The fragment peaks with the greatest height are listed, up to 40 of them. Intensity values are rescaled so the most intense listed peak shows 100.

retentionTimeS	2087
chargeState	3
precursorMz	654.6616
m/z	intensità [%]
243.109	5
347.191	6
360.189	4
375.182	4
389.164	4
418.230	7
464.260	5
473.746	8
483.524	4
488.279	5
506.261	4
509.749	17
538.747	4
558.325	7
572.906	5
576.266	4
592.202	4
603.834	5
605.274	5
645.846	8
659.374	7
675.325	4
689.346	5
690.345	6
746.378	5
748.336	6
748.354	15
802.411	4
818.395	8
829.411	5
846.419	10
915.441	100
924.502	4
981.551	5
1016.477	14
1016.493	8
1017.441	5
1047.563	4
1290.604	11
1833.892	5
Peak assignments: 347.19 y3, 389.16 b4, 418.23 y4, 558.33 internal PVYVV, 659.37 internal PVYVVT, 689.35 y7, 748.35 b7, 818.40 y8, 829.41 b8-H2O, 915.44 y9, 1016.49 y10
Top candidate: TASEPVYVVTPEEAAAAEK (0.90)
Matched intensity: 49%
Cleavages seen: 8 of 18
Protein match: Membrane alanine aminopeptidase (CCNA_01202, A0A0H3C5Y0)
Residues: 295-313
Measured neutral mass: 1960.963 Da
Order taken from the database: T1-E4, P5-Y7, E13-A15, A17-K19

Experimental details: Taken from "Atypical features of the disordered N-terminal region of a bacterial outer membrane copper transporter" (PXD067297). The sample was prepared from Caulobacter vibrioides NA1000. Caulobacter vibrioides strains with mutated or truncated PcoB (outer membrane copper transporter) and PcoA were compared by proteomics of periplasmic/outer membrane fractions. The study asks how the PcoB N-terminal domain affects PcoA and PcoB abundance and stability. Sample conditions: strain: NA1000; medium: PYE. Proteins were cut into peptides with trypsin. Acquisition was done on timsTOF Pro.